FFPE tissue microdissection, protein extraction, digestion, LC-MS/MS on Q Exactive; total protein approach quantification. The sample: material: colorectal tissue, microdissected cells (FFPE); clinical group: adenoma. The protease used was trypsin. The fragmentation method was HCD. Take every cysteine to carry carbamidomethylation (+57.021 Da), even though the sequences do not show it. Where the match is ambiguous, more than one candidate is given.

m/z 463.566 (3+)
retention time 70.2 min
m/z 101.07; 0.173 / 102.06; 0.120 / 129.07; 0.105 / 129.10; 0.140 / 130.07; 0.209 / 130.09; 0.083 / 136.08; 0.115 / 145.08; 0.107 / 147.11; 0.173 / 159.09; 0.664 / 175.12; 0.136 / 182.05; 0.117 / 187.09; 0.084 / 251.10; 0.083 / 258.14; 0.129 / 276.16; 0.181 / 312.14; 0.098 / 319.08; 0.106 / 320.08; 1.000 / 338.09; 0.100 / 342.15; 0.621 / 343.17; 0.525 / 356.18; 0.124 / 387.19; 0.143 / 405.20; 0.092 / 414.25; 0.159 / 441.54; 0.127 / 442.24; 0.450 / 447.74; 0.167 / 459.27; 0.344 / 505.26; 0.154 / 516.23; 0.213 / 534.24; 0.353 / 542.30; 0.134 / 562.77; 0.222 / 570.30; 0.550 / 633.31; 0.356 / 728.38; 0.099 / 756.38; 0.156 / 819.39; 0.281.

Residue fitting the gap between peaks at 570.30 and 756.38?
That is a gap of 186.08, so it matches tryptophan (W) (residue mass 186.08).

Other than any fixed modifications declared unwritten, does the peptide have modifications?
No modifications to list.

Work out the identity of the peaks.
y1 +K at 147.11; y2 +E at 276.16; y3 +E at 405.20; y4 +E at 534.24; y5 +V at 633.31; y6 +W at 819.39; b3 +RGE at 343.17; b4 +V at 442.24; b5 +Q at 570.30; b6 +W at 756.38; y1-H2O at 129.10; y1-NH3 at 130.09; y2-H2O at 258.14; y3-H2O at 387.19; y4-H2O at 516.23; a4 at 414.25; a5 at 542.30; a6 at 728.38; imm Q at 101.07; imm E at 102.06; imm W at 159.09

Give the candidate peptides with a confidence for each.
RGEVQWVEEEK
Confidence in the match: very high, 99%

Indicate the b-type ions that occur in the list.
b3, b4, b5 and b6.

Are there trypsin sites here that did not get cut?
Yes, 1: after R1.